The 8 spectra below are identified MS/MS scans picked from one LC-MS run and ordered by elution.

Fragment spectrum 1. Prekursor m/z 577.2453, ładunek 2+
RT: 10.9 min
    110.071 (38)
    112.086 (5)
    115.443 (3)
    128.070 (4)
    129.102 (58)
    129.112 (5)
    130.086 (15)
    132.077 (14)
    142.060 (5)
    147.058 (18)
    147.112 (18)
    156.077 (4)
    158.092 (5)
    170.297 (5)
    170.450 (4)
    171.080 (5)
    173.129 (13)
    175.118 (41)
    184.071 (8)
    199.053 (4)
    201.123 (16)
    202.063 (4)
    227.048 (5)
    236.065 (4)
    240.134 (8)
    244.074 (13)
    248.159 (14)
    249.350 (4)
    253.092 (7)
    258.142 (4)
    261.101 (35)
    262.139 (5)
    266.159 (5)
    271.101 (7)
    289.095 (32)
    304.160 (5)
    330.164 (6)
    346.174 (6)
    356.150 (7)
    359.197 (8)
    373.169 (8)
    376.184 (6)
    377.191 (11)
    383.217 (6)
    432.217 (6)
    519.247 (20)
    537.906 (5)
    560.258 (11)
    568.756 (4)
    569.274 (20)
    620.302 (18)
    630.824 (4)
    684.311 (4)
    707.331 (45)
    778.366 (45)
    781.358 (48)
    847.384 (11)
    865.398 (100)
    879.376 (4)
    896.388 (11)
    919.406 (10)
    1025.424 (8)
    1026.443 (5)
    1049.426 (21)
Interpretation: NC[+71.0371]SASTSQER (90%)
Peak assignments: 112.086 = immonium R-NH3, 129.112 = immonium R, 158.092 = y1-NH3, 175.118 = y1, 261.101 = a2, 289.095 = b2, 304.160 = y2, 432.217 = y3, 519.247 = y4, 620.302 = y5, 707.331 = y6, 778.366 = y7, 847.384 = y8-H2O, 865.398 = y8

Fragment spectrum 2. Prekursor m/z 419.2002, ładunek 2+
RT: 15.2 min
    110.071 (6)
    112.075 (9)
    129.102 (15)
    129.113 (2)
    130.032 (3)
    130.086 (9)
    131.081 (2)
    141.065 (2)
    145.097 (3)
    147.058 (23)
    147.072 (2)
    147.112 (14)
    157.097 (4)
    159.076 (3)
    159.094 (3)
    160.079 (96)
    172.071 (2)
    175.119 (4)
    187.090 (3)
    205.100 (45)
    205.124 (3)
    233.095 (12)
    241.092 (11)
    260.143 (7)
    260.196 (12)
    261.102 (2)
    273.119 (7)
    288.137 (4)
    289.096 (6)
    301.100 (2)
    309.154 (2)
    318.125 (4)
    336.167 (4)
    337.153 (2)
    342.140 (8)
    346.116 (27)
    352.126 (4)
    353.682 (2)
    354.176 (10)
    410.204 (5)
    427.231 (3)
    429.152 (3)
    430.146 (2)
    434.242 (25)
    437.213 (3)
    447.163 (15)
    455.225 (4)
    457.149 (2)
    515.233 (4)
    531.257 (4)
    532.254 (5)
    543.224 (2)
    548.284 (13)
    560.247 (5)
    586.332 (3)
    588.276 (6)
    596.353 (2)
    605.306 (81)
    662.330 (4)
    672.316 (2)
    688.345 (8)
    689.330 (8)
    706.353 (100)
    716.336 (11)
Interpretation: MTGNC[+71.0371]LK (90%)
Protein match: Ribosome biogenesis protein BRX1 homolog (BRIX1, Q8TDN6)
Organism: Homo sapiens
Peak assignments: 129.102 = y1-H2O, 130.086 = y1-NH3, 131.081 = internal-TG-CO, 141.065 = internal-TG-H2O, 147.112 = y1, 159.076 = internal-TG, 172.071 = internal-GN, 205.100 = a2, 233.095 = b2, 260.143 = internal-C[+71.0371]L-CO, 260.196 = y2, 261.102 = internal-NC[+71.0371]-CO, 273.119 = internal-TGN, 288.137 = internal-C[+71.0371]L, 289.096 = internal-NC[+71.0371], 346.116 = internal-GNC[+71.0371], 353.682 = y6++, 434.242 = y3, 447.163 = internal-TGNC[+71.0371], 531.257 = y4-NH3, 548.284 = y4, 588.276 = y5-NH3, 605.306 = y5, 688.345 = y6-H2O, 689.330 = y6-NH3, 706.353 = y6

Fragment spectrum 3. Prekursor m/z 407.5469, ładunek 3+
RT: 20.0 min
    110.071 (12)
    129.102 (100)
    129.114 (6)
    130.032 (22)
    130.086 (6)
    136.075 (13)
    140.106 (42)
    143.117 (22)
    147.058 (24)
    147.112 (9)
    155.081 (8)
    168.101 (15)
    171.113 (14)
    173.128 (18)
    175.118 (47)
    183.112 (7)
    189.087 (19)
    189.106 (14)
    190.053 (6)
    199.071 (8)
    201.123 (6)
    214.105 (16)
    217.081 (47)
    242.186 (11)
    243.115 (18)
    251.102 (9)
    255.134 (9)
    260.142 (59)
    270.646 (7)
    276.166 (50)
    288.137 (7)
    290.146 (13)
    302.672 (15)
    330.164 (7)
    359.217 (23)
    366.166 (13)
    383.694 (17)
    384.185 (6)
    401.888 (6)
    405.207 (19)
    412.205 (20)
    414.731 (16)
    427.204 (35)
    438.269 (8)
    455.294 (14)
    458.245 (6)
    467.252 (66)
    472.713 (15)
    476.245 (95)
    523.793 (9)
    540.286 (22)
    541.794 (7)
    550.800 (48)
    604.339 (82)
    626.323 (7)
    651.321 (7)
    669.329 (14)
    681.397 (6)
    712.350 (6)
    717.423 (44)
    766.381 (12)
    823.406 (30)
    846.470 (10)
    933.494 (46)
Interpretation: C[+71.0371]ISELKAETR (90%)
Protein match: Nuclear mitotic apparatus protein 1 (NUMA1, Q14980)
Organism: Homo sapiens
Peak assignments: 129.114 = immonium R, 147.058 = a1, 173.128 = internal-IS-CO, 175.118 = y1, 183.112 = internal-IS-H2O, 189.087 = internal-SE-CO, 199.071 = internal-SE-H2O, 201.123 = internal-IS, 217.081 = internal-SE, 242.186 = internal-LK, 260.142 = a2, 276.166 = y2, 288.137 = b2, 302.672 = y5++, 330.164 = internal-ISE, 359.217 = y6++, 405.207 = y3, 414.731 = y7-H2O++, 467.252 = y8++, 476.245 = y4, 523.793 = y9++, 604.339 = y5, 717.423 = y6, 846.470 = y7, 933.494 = y8
Likely interfering peptide: KGLVGPELHDR, charge 3, m/z 407.56; its peaks: 290.146 = y2, 427.204 = y3, 455.294 = b5, 540.286 = y4, 669.329 = y5, 766.381 = y6, 823.406 = y7

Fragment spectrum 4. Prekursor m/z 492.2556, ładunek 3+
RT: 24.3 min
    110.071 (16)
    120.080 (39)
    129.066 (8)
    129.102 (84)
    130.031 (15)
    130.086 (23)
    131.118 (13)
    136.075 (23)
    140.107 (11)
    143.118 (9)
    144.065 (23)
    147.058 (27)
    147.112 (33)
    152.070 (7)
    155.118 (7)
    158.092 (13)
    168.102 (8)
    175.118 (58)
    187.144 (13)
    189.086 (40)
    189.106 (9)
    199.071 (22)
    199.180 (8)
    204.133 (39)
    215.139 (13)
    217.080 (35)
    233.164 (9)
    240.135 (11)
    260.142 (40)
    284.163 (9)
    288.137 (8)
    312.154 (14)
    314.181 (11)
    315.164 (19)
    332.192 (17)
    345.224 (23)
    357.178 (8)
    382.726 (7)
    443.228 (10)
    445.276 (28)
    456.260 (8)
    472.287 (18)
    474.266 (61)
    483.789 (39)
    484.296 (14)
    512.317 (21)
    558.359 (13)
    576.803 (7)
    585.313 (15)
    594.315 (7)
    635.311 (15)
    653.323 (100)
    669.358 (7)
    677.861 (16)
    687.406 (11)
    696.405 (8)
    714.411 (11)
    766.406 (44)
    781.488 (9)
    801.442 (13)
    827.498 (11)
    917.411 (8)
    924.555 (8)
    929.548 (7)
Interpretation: C[+71.0371]LEEKNEILQGK (90%)
Protein match: Nuclear mitotic apparatus protein 1 (NUMA1, Q14980)
Organism: Homo sapiens
Peak assignments: 129.102 = y1-H2O, 130.086 = y1-NH3, 147.058 = a1, 147.112 = y1, 204.133 = y2, 260.142 = a2, 288.137 = b2, 314.181 = y3-H2O, 315.164 = y3-NH3, 332.192 = y3, 357.178 = internal-NEI, 445.276 = y4, 558.359 = y5, 585.313 = y10-H2O++, 594.315 = y10++, 687.406 = y6, 801.442 = y7, 917.411 = b7, 929.548 = y8

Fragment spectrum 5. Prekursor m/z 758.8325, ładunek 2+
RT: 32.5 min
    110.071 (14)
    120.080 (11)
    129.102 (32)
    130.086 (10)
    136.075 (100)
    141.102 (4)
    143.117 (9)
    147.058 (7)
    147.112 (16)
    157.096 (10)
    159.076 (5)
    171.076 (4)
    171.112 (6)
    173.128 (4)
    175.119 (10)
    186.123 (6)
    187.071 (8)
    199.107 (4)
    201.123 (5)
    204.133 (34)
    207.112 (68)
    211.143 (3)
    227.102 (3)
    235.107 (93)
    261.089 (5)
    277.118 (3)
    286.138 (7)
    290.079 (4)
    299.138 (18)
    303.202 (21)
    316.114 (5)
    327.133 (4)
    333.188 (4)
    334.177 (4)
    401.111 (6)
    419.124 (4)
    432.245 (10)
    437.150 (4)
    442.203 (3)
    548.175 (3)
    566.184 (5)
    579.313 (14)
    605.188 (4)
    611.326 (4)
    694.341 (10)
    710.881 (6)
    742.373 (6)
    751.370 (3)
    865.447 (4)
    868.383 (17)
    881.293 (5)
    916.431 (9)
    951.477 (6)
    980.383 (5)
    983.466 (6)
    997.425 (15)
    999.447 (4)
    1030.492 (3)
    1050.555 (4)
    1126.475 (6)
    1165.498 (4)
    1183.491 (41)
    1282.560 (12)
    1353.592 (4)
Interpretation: YAVGEEC[+71.0371]DFEVGK (90%)
Protein match: Tyrosine-protein kinase BAZ1B (BAZ1B, Q9UIG0)
Organism: Homo sapiens
Peak assignments: 120.080 = immonium F, 129.102 = y1-H2O, 130.086 = y1-NH3, 136.075 = immonium Y, 143.117 = internal-AV-CO, 147.112 = y1, 157.096 = internal-VG, 159.076 = internal-GE-CO, 171.112 = internal-AV, 186.123 = y2-H2O, 187.071 = internal-GE, 204.133 = y2, 207.112 = a2, 235.107 = b2, 277.118 = internal-FE, 286.138 = internal-VGE, 290.079 = internal-C[+71.0371]D, 303.202 = y3, 316.114 = internal-GEE, 334.177 = b3, 401.111 = internal-EC[+71.0371]D-H2O, 419.124 = internal-EC[+71.0371]D, 432.245 = y4, 437.150 = internal-C[+71.0371]DF, 579.313 = y5, 694.341 = y6, 868.383 = y7, 997.425 = y8, 1126.475 = y9, 1183.491 = y10, 1282.560 = y11, 1353.592 = y12

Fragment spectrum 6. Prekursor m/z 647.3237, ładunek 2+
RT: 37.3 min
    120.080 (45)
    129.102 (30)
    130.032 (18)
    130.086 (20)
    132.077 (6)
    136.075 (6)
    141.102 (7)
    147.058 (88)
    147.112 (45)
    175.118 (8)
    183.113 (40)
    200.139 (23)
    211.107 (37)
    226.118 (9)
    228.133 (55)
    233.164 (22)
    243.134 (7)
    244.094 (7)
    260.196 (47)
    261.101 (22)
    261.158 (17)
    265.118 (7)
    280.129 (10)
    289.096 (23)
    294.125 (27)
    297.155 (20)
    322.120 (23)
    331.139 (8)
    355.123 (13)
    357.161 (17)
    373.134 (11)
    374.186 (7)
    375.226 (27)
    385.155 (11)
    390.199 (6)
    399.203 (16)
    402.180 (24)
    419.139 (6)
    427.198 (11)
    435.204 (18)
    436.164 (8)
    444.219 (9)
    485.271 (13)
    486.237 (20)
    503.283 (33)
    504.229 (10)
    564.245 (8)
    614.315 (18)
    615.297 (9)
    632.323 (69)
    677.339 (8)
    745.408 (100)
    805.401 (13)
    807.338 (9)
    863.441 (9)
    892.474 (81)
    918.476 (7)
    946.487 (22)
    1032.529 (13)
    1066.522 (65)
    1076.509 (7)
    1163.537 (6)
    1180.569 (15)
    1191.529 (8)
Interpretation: LNC[+71.0371]FLEQDLK (90%)
Protein match: Kinesin-like protein KIF11 (KIF11, P52732)
Organism: Homo sapiens
Peak assignments: 120.080 = immonium F, 129.102 = y1-H2O, 130.086 = y1-NH3, 147.112 = y1, 200.139 = a2, 211.107 = b2-NH3, 228.133 = b2, 233.164 = internal-FL-CO, 243.134 = internal-LE, 244.094 = internal-QD, 260.196 = y2, 261.101 = internal-NC[+71.0371]-CO, 261.158 = internal-FL, 289.096 = internal-NC[+71.0371], 294.125 = internal-C[+71.0371]F-CO, 322.120 = internal-C[+71.0371]F, 355.123 = internal-EQD-H2O, 373.134 = internal-EQD, 374.186 = a3, 375.226 = y3, 385.155 = b3-NH3, 390.199 = internal-FLE, 402.180 = b3, 435.204 = internal-C[+71.0371]FL, 436.164 = internal-NC[+71.0371]F, 485.271 = y4-H2O, 503.283 = y4, 564.245 = internal-C[+71.0371]FLE, 614.315 = y5-H2O, 615.297 = y5-NH3, 632.323 = y5, 745.408 = y6, 892.474 = y7, 1066.522 = y8, 1163.537 = y9-NH3, 1180.569 = y9

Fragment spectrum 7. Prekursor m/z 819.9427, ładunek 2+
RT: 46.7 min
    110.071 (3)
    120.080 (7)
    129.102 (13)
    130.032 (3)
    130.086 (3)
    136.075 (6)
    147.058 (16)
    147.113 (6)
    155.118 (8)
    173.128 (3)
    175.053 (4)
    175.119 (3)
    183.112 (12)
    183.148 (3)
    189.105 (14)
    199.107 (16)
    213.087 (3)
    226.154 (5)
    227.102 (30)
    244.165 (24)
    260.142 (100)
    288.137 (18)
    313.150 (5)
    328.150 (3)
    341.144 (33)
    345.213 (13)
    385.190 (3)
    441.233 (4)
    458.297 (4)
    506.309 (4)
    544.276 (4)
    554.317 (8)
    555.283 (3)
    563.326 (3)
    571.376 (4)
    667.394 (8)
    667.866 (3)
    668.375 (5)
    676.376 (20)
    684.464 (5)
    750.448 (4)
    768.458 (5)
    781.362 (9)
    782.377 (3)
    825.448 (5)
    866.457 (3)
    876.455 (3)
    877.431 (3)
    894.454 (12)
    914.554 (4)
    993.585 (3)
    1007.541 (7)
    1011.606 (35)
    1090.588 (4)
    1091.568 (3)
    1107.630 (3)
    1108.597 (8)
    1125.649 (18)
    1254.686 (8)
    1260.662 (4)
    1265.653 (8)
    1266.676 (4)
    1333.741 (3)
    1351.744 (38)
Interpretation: C[+71.0371]LPENPTELLLTPK (90%)
Protein match: E3 ubiquitin-protein ligase RNF182 (RNF182, Q8N6D2)
Organism: Homo sapiens
Peak assignments: 129.102 = y1-H2O, 130.086 = y1-NH3, 147.058 = a1, 147.113 = y1, 199.107 = internal-PT, 226.154 = y2-H2O, 227.102 = internal-PE, 244.165 = y2, 260.142 = a2, 288.137 = b2, 313.150 = internal-NPT, 328.150 = internal-PTE, 341.144 = internal-PEN, 345.213 = y3, 385.190 = b3, 441.233 = internal-PTEL, 458.297 = y4, 506.309 = y9++, 554.317 = internal-PTELL, 563.326 = y10++, 571.376 = y5, 667.866 = y12-NH3++, 676.376 = y12++, 684.464 = y6, 914.554 = y8, 1011.606 = y9, 1107.630 = y10-H2O, 1125.649 = y10, 1254.686 = y11, 1333.741 = y12-H2O, 1351.744 = y12

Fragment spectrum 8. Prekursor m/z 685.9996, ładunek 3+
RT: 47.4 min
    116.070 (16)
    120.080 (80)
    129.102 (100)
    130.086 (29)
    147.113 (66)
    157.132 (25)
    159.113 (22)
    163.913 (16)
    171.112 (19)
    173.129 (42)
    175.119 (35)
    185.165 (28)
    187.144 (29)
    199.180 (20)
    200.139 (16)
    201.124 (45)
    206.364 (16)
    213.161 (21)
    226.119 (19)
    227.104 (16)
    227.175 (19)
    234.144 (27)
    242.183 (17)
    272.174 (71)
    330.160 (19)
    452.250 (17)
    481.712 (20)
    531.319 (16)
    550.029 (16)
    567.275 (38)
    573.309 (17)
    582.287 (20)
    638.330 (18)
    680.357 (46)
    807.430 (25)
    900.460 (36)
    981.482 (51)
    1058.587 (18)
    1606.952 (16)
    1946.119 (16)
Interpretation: KLSEEC[+71.0371]NSLSDVLDAFSK (90%)
Protein match: FAST kinase domain-containing protein 2, mitochondrial (FASTKD2, Q9NYY8)
Organism: Homo sapiens
Peak assignments: 120.080 = immonium F, 129.102 = y1-H2O, 130.086 = y1-NH3, 147.113 = y1, 234.144 = y2, 242.183 = b2, 452.250 = y4, 481.712 = b8++, 567.275 = y5, 582.287 = y11-H2O++, 680.357 = y6, 981.482 = y9

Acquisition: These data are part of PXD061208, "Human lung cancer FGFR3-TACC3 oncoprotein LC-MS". Biological source: Homo sapiens. The study looks for interaction partners that may mediate oncogenesis driven by the FGFR3-TACC3 fusion in lung cancer. FLAG immunoprecipitates from A549 cells expressing FGFR3 or one of two FGFR3-TACC3 fusion variants (FTS, FTL) were analysed by label-free quantitative proteomics. Sample conditions: strain: A549; material: cell lysate immunoprecipitate; genotype: FGFR3 overexpression; extract: anti-FLAG immunoprecipitation. Protease used: trypsin. Acquired on Orbitrap Exploris 480 with HCD.